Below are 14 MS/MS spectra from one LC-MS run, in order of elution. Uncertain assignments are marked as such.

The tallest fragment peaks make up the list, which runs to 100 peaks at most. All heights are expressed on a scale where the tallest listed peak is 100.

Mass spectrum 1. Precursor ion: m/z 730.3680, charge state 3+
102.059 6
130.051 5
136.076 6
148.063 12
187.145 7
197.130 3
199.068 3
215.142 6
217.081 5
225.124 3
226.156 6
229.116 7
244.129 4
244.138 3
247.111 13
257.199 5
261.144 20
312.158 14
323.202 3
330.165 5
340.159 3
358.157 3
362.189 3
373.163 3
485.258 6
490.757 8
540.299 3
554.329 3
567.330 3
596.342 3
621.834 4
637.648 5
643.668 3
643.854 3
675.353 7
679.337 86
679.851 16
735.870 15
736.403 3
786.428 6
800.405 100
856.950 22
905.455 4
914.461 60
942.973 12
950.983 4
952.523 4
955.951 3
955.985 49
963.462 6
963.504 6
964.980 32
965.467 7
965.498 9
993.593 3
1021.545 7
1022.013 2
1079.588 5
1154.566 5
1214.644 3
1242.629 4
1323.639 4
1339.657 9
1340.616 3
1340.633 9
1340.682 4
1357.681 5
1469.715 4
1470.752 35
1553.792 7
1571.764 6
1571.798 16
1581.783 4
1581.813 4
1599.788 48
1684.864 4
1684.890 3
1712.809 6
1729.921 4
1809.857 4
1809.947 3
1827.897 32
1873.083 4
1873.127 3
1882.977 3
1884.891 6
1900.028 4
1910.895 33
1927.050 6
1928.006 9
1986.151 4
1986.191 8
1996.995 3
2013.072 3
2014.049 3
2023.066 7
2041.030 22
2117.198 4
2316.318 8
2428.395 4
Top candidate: WPRRPTGEVYDIEIDTLE, probability 0.99
Mods: none | Intensity explained: 63% | Observed mass: 2188.082 Da
Fragment matches:
130.051: y1-18
136.076: immonium Y
148.063: y1
217.081: int(DT)
261.144: y2
312.158: int(IDT-18)
330.165: int(IDT)
362.189: y3
490.757: b8^2
540.299: b9^2
596.342: b4
621.834: b10^2
679.337: b11^2
735.870: b12^2
800.405: b13^2
856.950: b14^2
905.455: b15-18^2
914.461: b15^2
955.985: b16-18^2
963.462: b8-17
964.980: b16^2
1079.588: b9
1214.644: a10
1242.629: b10
1339.657: b11-18
1340.633: b11-17
1357.681: b11
1470.752: b12
1571.798: a13
1581.783: b13-18
1599.788: b13
1809.857: b15-18
1827.897: b15

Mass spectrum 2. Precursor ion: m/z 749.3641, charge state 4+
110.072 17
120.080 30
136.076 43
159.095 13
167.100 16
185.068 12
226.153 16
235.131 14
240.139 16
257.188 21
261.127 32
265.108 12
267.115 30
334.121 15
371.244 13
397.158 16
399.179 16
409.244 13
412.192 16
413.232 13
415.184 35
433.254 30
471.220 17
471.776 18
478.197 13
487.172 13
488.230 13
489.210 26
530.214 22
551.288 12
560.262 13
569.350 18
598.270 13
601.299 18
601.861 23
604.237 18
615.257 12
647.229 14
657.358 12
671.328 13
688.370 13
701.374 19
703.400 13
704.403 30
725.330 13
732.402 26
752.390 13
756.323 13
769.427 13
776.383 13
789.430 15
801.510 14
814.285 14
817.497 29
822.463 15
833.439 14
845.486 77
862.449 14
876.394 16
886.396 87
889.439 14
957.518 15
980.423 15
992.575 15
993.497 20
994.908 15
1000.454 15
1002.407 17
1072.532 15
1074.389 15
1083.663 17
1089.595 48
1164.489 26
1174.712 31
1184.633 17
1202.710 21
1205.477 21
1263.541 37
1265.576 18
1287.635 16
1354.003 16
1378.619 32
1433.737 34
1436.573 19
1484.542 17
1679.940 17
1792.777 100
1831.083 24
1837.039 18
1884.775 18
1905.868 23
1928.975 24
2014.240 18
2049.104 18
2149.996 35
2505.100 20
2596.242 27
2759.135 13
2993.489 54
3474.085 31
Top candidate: RKFHYLPFLPSTEDVYDCRVEHWG, probability 0.90
Mods: none | Intensity explained: 38% | Observed mass: 2993.427 Da
Fragment matches:
110.072: immonium H
120.080: immonium F
136.076: immonium Y
159.095: immonium W
399.179: y3
413.232: int(KFH)
415.184: int(PSTE)
471.776: b7^2
488.230: int(CRVE)
530.214: int(PSTED)
598.270: y15^3
601.861: b9^2
704.403: a5
732.402: b5
845.486: b6
886.396: y7
1089.595: b8
1164.489: y9
1202.710: b9
1263.541: y10
1378.619: y11
1792.777: y15
1905.868: y16
2149.996: y18
2596.242: b21

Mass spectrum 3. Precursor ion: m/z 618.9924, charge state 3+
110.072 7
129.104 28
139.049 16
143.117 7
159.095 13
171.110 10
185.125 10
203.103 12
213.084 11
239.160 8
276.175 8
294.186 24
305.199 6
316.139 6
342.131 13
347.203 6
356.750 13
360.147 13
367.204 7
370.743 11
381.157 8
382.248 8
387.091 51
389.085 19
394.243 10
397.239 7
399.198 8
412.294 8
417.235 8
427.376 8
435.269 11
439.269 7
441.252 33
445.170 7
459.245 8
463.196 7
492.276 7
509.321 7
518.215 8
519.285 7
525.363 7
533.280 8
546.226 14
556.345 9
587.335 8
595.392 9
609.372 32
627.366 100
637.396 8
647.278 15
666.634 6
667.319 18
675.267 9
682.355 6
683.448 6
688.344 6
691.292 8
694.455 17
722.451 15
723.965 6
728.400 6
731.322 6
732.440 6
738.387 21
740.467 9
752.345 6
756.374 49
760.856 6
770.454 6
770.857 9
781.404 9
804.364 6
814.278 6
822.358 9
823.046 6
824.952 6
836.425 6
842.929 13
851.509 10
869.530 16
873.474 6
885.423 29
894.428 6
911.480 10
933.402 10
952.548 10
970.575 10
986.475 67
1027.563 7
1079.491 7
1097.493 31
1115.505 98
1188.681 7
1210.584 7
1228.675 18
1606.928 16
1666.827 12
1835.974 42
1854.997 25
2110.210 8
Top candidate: VAKLNTLETEEWFFK, probability 0.99
Mods: none | Intensity explained: 41% | Observed mass: 1853.955 Da
Fragment matches:
129.104: y1-18
143.117: a2
159.095: immonium W
171.110: b2
294.186: y2
370.743: b7^2
412.294: b4
435.269: b8^2
441.252: y3
509.321: b5-17
546.226: int(TEEW)
609.372: b6-18
722.451: b7-18
740.467: b7
756.374: y5
781.404: b13^2
842.929: y13^2
851.509: b8-18
869.530: b8
885.423: y6
952.548: b9-18
970.575: b9
986.475: y7
1097.493: y8-18
1115.505: y8
1210.584: y9-18
1666.827: y13-18

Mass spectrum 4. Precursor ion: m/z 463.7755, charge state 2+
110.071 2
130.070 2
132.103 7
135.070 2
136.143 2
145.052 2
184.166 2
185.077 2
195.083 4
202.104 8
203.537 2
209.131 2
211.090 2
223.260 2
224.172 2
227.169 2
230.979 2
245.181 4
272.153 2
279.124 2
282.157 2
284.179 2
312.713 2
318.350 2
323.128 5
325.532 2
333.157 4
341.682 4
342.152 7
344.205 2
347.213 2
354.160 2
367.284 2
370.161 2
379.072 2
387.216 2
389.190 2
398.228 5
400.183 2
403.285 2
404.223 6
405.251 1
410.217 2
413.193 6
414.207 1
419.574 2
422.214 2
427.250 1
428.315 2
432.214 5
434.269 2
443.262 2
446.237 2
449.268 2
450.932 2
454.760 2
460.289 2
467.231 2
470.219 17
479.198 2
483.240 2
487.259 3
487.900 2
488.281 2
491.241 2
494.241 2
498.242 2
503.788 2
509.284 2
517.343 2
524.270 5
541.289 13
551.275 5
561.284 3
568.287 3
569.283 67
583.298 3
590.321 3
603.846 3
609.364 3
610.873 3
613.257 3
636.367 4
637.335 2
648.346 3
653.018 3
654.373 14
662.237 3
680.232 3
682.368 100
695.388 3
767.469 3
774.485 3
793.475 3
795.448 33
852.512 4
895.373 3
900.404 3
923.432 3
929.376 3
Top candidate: HGFAGVILI, probability 0.95
Mods: none | Intensity explained: 56% | Observed mass: 925.536 Da
Fragment matches:
110.071: immonium H
132.103: y1
333.157: int(GFAG)
341.682: b7^2
342.152: b3
398.228: b8^2
413.193: b4
470.219: b5
541.289: a6
551.275: b6-18
569.283: b6
654.373: a7
682.368: b7
795.448: b8

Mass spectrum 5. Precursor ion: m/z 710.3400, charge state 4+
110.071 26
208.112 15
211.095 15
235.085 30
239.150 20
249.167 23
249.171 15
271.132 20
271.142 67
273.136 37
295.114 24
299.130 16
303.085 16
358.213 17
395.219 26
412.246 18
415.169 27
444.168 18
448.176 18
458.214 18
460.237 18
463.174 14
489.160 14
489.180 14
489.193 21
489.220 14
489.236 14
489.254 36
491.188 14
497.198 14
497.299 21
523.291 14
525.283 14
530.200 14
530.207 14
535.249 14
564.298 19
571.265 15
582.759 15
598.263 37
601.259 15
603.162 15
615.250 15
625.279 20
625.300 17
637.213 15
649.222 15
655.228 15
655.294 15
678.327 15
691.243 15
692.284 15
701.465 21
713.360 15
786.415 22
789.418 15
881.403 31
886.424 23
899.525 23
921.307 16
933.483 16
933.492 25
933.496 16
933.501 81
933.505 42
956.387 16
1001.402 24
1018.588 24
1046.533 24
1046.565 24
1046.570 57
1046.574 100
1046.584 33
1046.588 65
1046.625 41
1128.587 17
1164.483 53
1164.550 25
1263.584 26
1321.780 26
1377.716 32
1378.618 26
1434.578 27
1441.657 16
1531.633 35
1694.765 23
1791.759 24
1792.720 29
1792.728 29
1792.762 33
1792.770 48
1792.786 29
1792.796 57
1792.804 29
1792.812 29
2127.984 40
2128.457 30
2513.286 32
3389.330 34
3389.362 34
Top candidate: KFHYLPFLPSTEDVYDCRVEHWG, probability 0.60
Observed mass: 2837.331 Da
Fragment matches:
110.071: immonium H
395.219: b3-18
582.759: y9^2
598.263: y15^3
786.415: b6
933.496: b7
1018.588: a8
1046.584: b8
1164.483: y9
1792.762: y15

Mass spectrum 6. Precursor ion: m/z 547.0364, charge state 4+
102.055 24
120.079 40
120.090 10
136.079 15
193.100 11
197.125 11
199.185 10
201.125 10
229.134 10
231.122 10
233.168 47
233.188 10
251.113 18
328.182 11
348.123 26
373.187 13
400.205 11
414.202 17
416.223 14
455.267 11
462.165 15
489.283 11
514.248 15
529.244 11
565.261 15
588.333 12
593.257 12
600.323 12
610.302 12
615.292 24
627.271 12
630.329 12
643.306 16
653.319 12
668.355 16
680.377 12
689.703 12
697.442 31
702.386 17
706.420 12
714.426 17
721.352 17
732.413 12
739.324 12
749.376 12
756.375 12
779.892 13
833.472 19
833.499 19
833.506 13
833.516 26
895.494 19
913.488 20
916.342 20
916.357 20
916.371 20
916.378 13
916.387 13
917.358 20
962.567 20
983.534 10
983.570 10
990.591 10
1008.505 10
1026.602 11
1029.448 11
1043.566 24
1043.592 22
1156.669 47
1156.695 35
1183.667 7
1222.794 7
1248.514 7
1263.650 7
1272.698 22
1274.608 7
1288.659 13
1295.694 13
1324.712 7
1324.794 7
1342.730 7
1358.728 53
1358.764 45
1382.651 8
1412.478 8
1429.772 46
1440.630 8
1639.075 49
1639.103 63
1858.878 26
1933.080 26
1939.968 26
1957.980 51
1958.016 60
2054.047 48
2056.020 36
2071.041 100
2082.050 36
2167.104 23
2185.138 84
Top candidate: LNERNEASDLLERLREEV, probability 0.85
Mods: none | Intensity explained: 20% | Observed mass: 2184.116 Da
Fragment matches:
102.055: immonium E
414.202: b7^2
610.302: b5-17
739.324: b6-17
756.375: b6
779.892: y13^2
913.488: y7-17
1029.448: b9
1043.592: y8
1156.669: y9
1358.728: y11
1429.772: y12
1939.968: y16-18
1957.980: y16
2054.047: y17-18

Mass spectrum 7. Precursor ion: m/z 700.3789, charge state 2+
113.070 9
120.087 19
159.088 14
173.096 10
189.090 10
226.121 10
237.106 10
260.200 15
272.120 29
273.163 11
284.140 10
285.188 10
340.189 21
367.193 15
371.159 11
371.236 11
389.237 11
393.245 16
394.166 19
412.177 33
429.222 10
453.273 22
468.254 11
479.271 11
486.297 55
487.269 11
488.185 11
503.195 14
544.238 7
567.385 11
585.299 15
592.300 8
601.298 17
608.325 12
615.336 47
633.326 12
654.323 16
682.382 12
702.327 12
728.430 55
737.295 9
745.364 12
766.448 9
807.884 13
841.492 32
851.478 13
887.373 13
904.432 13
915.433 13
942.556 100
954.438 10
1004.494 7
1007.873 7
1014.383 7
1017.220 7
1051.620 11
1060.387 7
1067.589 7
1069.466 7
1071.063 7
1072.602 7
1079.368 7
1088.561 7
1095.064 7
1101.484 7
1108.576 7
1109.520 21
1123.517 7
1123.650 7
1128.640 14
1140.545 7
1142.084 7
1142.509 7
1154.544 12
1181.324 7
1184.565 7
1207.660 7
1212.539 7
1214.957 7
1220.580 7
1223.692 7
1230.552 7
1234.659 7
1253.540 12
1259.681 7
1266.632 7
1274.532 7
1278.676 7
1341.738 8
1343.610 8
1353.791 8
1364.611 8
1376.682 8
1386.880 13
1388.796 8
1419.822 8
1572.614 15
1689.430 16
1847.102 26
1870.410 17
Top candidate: EAAWTLLEPELK, probability 0.99
Mods: none | Intensity explained: 33% | Observed mass: 1398.743 Da
Fragment matches:
260.200: y2
272.120: b3
340.189: int(LEP)
371.236: y3-18
389.237: y3
453.273: int(LLEP)
486.297: y4
615.336: y5
654.323: b6-18
728.430: y6
841.492: y7
942.556: y8
1128.640: y9
1140.545: b10

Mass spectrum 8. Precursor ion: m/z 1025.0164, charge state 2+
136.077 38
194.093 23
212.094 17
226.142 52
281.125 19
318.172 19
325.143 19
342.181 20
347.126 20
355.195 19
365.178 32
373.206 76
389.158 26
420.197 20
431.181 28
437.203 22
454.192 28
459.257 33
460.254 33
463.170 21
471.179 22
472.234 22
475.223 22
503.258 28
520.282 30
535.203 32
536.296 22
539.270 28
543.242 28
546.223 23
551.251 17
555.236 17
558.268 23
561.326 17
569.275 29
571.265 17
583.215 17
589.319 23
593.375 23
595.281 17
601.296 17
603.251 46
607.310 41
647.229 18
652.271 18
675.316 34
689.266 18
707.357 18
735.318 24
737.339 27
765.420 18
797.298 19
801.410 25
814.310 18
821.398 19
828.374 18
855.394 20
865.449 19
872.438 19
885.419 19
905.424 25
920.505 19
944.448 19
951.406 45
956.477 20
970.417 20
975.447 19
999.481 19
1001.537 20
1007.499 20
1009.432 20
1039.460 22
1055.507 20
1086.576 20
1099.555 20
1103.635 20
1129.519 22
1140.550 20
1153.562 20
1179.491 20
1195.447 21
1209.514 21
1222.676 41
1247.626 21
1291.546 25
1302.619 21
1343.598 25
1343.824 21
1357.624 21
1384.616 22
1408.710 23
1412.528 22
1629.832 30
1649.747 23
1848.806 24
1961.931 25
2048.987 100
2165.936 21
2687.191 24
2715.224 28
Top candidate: SPKDDVWDSVSIISFPEK, probability 0.90
Mods: none | Intensity explained: 11% | Observed mass: 2048.018 Da
Fragment matches:
355.195: y3-18
373.206: y3
503.258: y4-17
520.282: y4
543.242: b5
607.310: y5
828.374: b7
920.505: y8
1129.519: b10

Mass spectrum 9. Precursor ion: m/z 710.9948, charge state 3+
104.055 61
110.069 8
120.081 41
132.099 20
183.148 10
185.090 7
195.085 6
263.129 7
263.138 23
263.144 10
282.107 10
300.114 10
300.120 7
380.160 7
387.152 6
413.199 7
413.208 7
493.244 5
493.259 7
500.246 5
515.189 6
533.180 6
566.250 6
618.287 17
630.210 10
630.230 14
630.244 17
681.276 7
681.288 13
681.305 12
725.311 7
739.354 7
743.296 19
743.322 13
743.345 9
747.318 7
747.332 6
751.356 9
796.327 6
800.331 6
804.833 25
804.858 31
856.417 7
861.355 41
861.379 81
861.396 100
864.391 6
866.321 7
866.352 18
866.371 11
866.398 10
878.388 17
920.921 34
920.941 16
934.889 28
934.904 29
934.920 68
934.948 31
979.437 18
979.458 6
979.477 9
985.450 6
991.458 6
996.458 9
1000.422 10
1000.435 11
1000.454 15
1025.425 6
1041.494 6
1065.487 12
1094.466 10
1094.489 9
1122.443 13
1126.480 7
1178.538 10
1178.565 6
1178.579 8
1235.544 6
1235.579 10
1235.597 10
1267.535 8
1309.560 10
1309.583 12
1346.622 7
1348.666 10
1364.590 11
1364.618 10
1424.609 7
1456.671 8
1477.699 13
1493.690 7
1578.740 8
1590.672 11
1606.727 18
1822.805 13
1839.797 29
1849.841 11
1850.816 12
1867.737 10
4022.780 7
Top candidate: LPSDSQDLGQHGLEEDFML, probability 0.99
Mods: none | Intensity explained: 34% | Observed mass: 2129.963 Da
Fragment matches:
104.055: immonium M
110.069: immonium H
120.081: immonium F
183.148: a2
263.144: y2
282.107: int(PSD-18)
300.120: int(PSD)
387.152: int(PSDS)
413.199: b4
618.287: b12^2
725.311: b7-18
739.354: b14^2
743.322: b7
743.345: y13-18^2
856.417: b8
861.379: b16^2
878.388: y7-18
934.920: b17^2
1000.435: b18^2
1041.494: b10
1178.538: b11
1235.579: b12
1348.666: b13
1477.699: b14
1578.740: a15
1606.727: b15
1850.816: b17-18

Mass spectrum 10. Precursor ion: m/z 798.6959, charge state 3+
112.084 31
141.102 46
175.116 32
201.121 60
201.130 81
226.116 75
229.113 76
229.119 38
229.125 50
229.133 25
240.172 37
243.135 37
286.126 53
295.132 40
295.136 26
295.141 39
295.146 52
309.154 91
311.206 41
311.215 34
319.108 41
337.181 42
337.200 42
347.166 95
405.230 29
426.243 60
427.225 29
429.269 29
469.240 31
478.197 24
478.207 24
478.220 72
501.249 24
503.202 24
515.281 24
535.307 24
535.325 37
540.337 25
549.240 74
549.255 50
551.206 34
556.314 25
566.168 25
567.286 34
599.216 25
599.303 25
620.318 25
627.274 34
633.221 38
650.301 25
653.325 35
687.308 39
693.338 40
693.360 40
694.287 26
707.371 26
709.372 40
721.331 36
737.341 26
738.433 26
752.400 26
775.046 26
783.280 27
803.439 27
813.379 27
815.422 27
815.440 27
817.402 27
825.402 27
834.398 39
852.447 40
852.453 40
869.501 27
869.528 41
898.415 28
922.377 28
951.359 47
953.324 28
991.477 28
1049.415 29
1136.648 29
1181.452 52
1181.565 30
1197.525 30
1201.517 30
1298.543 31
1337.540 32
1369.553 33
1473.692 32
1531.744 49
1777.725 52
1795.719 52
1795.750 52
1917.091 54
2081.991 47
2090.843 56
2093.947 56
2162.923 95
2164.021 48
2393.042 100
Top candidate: none found
Observed mass: 2393.066 Da

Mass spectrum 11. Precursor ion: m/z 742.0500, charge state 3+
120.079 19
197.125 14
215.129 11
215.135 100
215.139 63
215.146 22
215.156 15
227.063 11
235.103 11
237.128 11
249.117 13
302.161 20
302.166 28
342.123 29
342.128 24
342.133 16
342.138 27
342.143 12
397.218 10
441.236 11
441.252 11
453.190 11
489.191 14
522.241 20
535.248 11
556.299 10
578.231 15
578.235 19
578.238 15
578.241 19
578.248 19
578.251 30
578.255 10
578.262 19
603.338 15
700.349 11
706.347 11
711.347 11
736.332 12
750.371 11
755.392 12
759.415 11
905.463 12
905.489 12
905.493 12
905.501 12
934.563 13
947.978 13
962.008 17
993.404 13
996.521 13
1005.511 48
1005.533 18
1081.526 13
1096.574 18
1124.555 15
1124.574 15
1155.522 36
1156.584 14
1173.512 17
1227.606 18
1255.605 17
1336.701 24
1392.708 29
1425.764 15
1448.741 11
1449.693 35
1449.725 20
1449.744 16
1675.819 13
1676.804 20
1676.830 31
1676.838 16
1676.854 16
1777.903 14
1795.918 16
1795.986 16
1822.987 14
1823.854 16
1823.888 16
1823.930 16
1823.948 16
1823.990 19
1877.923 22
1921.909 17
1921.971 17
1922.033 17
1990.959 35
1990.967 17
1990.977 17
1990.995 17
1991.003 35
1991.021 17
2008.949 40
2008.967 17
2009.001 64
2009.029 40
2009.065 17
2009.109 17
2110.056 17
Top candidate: LPTSWDWRNVHGINFVSPV, probability 0.90
Mods: none | Intensity explained: 15% | Observed mass: 2223.128 Da
Fragment matches:
120.079: immonium F
215.139: y2
302.166: y3
947.978: y16-18^2
1005.511: b17^2
1255.605: b10
1392.708: b11
1449.693: b12
1676.830: b14
1823.888: b15

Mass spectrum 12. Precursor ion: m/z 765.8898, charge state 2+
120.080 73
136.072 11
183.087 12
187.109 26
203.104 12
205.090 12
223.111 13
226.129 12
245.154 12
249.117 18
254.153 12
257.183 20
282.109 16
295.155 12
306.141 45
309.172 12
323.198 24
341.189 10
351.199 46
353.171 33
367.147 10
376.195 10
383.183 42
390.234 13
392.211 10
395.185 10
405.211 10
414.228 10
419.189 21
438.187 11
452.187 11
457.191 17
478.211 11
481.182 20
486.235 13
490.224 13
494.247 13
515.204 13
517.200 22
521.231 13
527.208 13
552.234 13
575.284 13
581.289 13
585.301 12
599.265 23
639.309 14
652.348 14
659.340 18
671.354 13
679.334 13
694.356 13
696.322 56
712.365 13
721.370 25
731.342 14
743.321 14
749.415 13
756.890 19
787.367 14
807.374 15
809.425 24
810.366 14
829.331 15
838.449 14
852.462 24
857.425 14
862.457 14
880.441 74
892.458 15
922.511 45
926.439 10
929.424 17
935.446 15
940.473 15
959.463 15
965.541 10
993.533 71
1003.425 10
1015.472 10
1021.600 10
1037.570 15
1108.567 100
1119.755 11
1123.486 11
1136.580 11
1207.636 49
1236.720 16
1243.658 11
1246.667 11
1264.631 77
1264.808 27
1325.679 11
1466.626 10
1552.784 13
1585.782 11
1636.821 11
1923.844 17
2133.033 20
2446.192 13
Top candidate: APPGVETDLIDVGFT, probability 0.75
Observed mass: 1529.765 Da
Fragment matches:
120.080: immonium F
254.153: int(PGV)
306.141: y3-18
405.211: y4-18
652.348: b7
756.890: p-18^2
880.441: b9
965.541: a10
993.533: b10
1108.567: b11
1207.636: b12
1264.631: b13

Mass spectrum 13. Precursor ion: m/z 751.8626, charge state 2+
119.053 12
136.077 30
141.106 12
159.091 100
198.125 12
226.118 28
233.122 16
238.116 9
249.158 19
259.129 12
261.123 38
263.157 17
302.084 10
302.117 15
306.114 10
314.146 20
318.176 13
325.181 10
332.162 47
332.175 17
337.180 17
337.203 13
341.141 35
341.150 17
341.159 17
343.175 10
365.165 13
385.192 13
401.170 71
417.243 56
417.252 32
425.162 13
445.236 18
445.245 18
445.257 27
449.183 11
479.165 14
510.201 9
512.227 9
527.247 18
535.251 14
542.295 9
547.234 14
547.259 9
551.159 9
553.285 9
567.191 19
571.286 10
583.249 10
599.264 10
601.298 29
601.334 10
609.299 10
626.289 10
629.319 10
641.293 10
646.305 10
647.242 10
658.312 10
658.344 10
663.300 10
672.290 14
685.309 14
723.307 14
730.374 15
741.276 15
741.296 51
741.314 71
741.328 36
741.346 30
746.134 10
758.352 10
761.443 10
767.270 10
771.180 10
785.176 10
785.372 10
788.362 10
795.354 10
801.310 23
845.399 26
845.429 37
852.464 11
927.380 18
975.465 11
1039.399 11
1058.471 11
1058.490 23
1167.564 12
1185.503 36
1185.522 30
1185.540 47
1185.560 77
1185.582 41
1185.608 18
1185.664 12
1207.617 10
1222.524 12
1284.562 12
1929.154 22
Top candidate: APYIPSTDPQDWL, probability 0.99
Mods: none | Intensity explained: 19% | Observed mass: 1501.711 Da
Fragment matches:
136.077: immonium Y
159.091: immonium W
314.146: b3-18
318.176: y2
332.162: b3
445.245: b4
542.295: b5
601.334: a6
629.319: b6
641.293: y5-17
658.312: y5
730.374: b7
845.399: b8
1058.471: y9
1185.540: b11

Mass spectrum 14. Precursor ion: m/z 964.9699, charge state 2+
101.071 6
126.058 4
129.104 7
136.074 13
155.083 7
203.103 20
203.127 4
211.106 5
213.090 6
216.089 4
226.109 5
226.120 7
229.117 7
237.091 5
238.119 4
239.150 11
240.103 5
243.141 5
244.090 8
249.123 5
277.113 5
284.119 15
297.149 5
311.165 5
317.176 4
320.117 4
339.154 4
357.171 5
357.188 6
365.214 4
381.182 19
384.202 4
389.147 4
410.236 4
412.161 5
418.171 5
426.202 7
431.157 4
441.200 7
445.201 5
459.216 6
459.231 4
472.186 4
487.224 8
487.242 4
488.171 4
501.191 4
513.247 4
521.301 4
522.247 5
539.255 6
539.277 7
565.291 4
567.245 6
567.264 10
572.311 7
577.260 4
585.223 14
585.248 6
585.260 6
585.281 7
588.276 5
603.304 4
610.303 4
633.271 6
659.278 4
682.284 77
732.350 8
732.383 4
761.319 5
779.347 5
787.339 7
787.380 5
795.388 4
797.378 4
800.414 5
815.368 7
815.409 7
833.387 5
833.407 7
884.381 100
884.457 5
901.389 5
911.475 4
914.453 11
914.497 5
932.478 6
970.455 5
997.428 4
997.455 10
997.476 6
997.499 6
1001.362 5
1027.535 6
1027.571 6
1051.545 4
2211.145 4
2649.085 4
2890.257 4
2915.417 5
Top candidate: EFLDQVTVLPPGEWDPS, probability 0.90
Mods: none | Intensity explained: 38% | Observed mass: 1927.925 Da
Fragment matches:
101.071: immonium Q
203.103: y2
249.123: a2
277.113: b2
431.157: int(EWD)
487.224: b4-18
682.284: int(PPGEWD)
732.350: b6
787.339: y7
815.409: b7-18
833.407: b7
884.381: y8
914.453: b8-18
932.478: b8
997.455: y9
1027.535: b9-18

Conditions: Sample from Homo sapiens. Experimental condition: run type: fraction series; strain: IHW09093; material: HLA-homozygous B lymphoblastoid cells; medium: RPMI with 15% fetal bovine serum and sodium pyruvate; extract: HLA-DQ-bound peptides (SPVL3 antibody affinity eluate); fraction: RP-HPLC fraction 25. The peptides were measured without protease digestion. The measurements were made on TripleTOF 5600.